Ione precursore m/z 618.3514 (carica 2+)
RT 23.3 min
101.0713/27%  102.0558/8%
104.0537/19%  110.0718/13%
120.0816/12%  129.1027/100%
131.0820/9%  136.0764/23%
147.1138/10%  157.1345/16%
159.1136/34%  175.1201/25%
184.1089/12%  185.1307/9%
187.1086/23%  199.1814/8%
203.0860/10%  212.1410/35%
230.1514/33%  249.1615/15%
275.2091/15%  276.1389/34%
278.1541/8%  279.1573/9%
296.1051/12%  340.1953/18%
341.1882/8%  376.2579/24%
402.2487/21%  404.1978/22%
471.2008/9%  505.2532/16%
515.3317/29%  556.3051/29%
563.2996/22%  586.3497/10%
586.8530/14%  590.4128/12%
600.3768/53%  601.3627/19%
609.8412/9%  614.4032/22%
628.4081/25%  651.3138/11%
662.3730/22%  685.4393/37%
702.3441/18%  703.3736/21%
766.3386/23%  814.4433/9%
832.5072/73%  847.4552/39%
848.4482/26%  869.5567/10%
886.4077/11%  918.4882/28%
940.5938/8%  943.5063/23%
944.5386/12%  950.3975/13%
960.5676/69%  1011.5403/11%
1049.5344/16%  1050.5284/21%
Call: M[Oxidation]KQFAVIGLGR (confidence 99%)
Molecular formula: C55H94N16O14S
Calculated monoisotopic mass: 1234.6856 Da
Matched intensity: 32%
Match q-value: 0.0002
Observed mass: 1234.688 Da
Order taken from the database: M1-K2, G8-G10
Annotated peaks:
101.07 imm. Q
104.05 imm. M
120.08 imm. F
175.12 y1
212.14 b2-CH4SO
276.14 b2
402.25 y4
404.20 b3
515.33 y5
586.35 parent-CH4SO++
609.84 parent-NH3++
614.40 y6
685.44 y7
832.51 y8
960.57 y9

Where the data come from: Organism of origin: Desulfofundulus sp. TPOSR. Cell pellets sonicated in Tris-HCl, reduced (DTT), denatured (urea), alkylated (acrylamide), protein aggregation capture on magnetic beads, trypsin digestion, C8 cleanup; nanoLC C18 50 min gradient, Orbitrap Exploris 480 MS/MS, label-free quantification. The sample: strain: TPOSR (DSM 110707); genome: GCF_011393055.1; material: cells; treatment: lactate (20 mM) as electron donor; time: mid-exponential phase. Protein cleavage by trypsin. For these measurements the instrument was Orbitrap Exploris 480 and fragmentation was done by HCD.